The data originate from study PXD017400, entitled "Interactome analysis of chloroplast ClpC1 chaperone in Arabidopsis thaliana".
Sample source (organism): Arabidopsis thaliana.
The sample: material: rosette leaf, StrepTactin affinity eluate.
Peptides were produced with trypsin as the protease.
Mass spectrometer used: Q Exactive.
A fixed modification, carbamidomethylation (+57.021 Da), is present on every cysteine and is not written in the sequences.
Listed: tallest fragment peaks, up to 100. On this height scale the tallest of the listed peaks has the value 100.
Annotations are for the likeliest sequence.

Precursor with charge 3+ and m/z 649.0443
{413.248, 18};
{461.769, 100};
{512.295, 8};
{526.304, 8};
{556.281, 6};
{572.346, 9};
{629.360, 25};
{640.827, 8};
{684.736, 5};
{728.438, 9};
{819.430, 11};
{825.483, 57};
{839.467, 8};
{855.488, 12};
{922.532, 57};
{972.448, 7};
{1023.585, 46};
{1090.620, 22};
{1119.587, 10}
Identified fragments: 572.346 -> y6 | 629.360 -> y7 +G | 728.438 -> y8 +V | 825.483 -> y9 +P | 413.248 -> y9^2 | 922.532 -> y10 +P | 461.769 -> y10^2 | 1090.620 -> y12 +PA | 855.488 -> b9 | 1023.585 -> b11 +PA | 512.295 -> b11^2
Proposed sequence: LALEAGKATPAPPVGPALGSK 0.90
Mods: none
Explained intensity: 85%
Bonds covered: 6 of 20
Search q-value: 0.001
Measured neutral mass: 1944.111 Da
Order taken from the database: L1-T9, P10-A11, P16-K21